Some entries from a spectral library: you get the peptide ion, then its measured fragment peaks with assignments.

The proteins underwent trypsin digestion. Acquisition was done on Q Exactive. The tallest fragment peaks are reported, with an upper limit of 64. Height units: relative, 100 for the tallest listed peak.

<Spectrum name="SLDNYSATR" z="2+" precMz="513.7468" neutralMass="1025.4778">
<mz_array>173.129 129.103 826.370 358.208 147.113 434.234 196.145 136.076 711.339 197.129 110.072 130.086 141.066 214.155 201.123 652.365 234.144 112.241 224.139 102.055 129.066 212.103 175.119 187.071 259.139 597.299 298.923 313.189 422.594 261.156 1058.473 633.371 217.083 230.077 143.118 244.129 316.149 341.187 101.072 285.142 198.062 284.531 125.070 116.675</mz_array>
<intensity_array>100 55 45 45 26 24 22 22 20 20 19 18 17 16 15 13 11 10 9 9 8 8 8 7 7 7 6 6 6 6 6 6 6 5 5 5 5 5 5 5 4 4 4 4</intensity_array>
<assignment>"a2" "" "y7" "" "" "y4" "" "imm. Y" "y6" "" "" "" "" "" "b2" "" "" "" "" "" "" "" "y1" "" "y2-NH3" "y5" "" "" "" "" "" "" "" "" "" "" "b3" "" "" "" "" "" "" ""</assignment>
</Spectrum>
ID confidence: 0.99

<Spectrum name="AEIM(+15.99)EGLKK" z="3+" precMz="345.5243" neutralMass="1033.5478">
<mz_array>129.103 173.092 102.056 147.113 130.087 657.395 197.129 262.139 215.139 366.178 155.082 462.222 201.087 180.103 275.208 721.397 199.181 445.315 577.321 334.108 136.076 237.135 574.361 373.172 258.145 277.086 333.188 270.109 257.125 284.161 175.120 276.157 575.304 444.220 556.347 881.510 372.158 596.378 127.087 391.182 447.190 169.134 110.061 383.193 226.118 225.124 213.087 242.186 110.072 479.261 487.251 257.197 315.177 388.292 201.124 173.128 185.128 389.239 261.127 355.197 138.055 243.134 187.145 128.071</mz_array>
<intensity_array>100 52 44 34 30 29 26 26 23 21 19 19 16 15 15 15 14 13 11 11 10 10 9 9 9 9 9 8 7 7 7 7 6 6 6 5 5 5 4 4 4 4 4 4 4 4 4 4 3 3 3 3 3 3 3 3 3 3 3 3 3 3 3 3</intensity_array>
<assignment>"y1-H2O" "a2" "imm. E" "y1" "y1-NH3" "y6-CH4SO" "" "" "" "" "" "" "b2" "" "y2" "y6" "" "y4" "" "M(+15.99)EG internal" "" "" "y5" "" "" "" "" "" "" "" "" "" "" "" "y5-H2O" "" "" "" "" "" "IM(+15.99)EG internal" "" "" "" "" "" "" "" "" "" "" "y2-H2O" "" "y3" "" "" "" "" "" "" "" "" "" ""</assignment>
</Spectrum>
ID confidence: 0.99

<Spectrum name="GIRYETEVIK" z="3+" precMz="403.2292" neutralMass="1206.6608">
<mz_array>143.118 136.076 147.113 130.087 129.103 327.215 260.197 231.098 102.056 679.307 591.325 619.322 201.124 185.165 112.088 359.265 702.356 421.221 183.114 330.166 449.215 203.104 115.087 462.284 778.376 292.177 229.118 488.308 157.108 171.113 253.166 119.049 470.298 299.219 337.197 130.050 589.358 120.081 242.186 231.644 490.280 275.151 750.380 393.227 760.363 661.293 465.247 320.173 438.245 662.284 821.412 293.113 651.311 863.461 448.227 310.188 211.109 175.120 692.367 227.140 442.915 456.259 532.254 891.444</mz_array>
<intensity_array>100 100 99 80 62 58 44 42 37 32 28 28 23 23 22 18 16 15 15 14 14 13 13 13 12 12 11 11 10 9 9 9 9 8 8 8 7 7 7 7 7 7 6 6 6 5 5 5 4 4 4 4 4 4 4 4 4 4 4 4 4 3 3 3</intensity_array>
<assignment>"a2" "imm. Y" "y1" "y1-NH3" "y1-H2O" "b3" "y2" "ET internal" "imm. E" "" "a5" "b5" "EV-CO internal" "" "imm. R-NH3" "y3" "b6-H2O" "" "" "TEV internal" "RYE internal" "ET-CO internal" "" "a4" "" "RY-CO internal" "EV internal" "y4" "" "b2" "" "" "y4-H2O" "a3" "" "" "y5" "" "y2-H2O" "" "b4" "" "" "" "" "" "" "RY internal" "" "" "" "YE internal" "" "y7-H2O" "" "b3-NH3" "EV-H2O internal" "" "" "" "" "" "" ""</assignment>
</Spectrum>
ID confidence: 0.99

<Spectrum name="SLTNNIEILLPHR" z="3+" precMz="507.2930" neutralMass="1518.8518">
<mz_array>173.129 409.231 120.081 877.526 635.397 748.482 175.119 129.103 522.316 216.098 392.204 147.113 130.086 441.250 201.124 102.055 235.121 765.386 294.181 169.098 259.123 330.141 200.140 141.102 229.094 110.071 205.120 623.349 211.144 226.118 315.166 243.134 215.139 204.135 767.356 183.149 563.268 625.331 267.150 383.192 275.209 390.233 263.102 349.196 228.134 601.394 381.177 313.115 676.356 640.336 1104.647 199.180 785.514 207.099 398.202 295.152 252.145 502.321 244.129 357.175 356.218 498.812 143.118 116.071</mz_array>
<intensity_array>100 76 49 42 32 30 30 28 26 24 18 16 12 9 9 9 9 9 8 8 8 8 8 7 7 6 6 6 6 5 5 5 5 4 4 4 4 4 4 3 3 3 3 3 3 3 3 3 3 3 3 3 3 3 3 2 2 2 2 2 2 2 2 2</intensity_array>
<assignment>"a2" "y3" "" "y7" "y5" "y6" "y1" "" "y4" "TN internal" "y3-NH3" "" "" "" "b2" "imm. E" "PH internal" "" "" "" "" "TNN internal" "NI-CO internal" "" "NN internal" "imm. H" "y3++" "" "LP internal" "" "" "IE internal" "LT internal" "" "" "LP-CO internal" "" "b6-H2O" "" "" "" "" "" "" "NI internal" "" "" "" "" "" "y9" "" "" "" "b4-H2O" "y2-NH3" "" "" "" "NIE internal" "IEI internal" "" "" ""</assignment>
</Spectrum>
ID confidence: 0.98

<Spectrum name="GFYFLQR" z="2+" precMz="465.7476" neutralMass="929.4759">
<mz_array>136.076 120.081 177.103 217.137 563.332 175.120 726.398 688.434 589.368 416.263 172.116 207.099 283.145 286.151 245.132 205.097 801.523 242.150 311.140 201.124 303.177 488.319 315.178 116.071 271.177 119.049 269.125 233.165 141.102 129.102 101.070 173.128 399.235 268.140 110.072 187.087 185.165 159.092 131.118 670.426 383.230 545.341 546.301 132.081 270.146 728.391 261.160 157.109 246.125 112.087 401.288 130.087 401.238 154.061 284.157 709.367 252.099 644.389 382.210 451.229 199.180 724.290 169.134 443.620</mz_array>
<intensity_array>100 100 57 46 43 40 37 32 25 22 22 18 16 12 11 10 9 8 8 7 7 6 6 5 5 5 5 4 4 4 4 4 4 4 4 4 3 3 3 2 2 2 2 2 2 2 2 2 2 2 1 1 1 1 1 1 1 1 1 1 1 1 1 1</intensity_array>
<assignment>"imm. Y" "imm. F" "a2" "" "y4" "y1" "y5" "" "" "y3" "" "" "FY-CO internal" "y2-NH3" "" "b2" "" "LQ internal" "FY internal" "" "y2" "" "" "" "" "" "" "FL-CO internal" "" "" "imm. Q" "" "y3-NH3" "" "" "b2-H2O" "" "" "" "" "" "" "y4-NH3" "" "" "" "FL internal" "y1-H2O" "" "imm. R-NH3" "" "" "" "" "" "y5-NH3" "" "" "" "" "" "" "" ""</assignment>
</Spectrum>
ID confidence: 0.99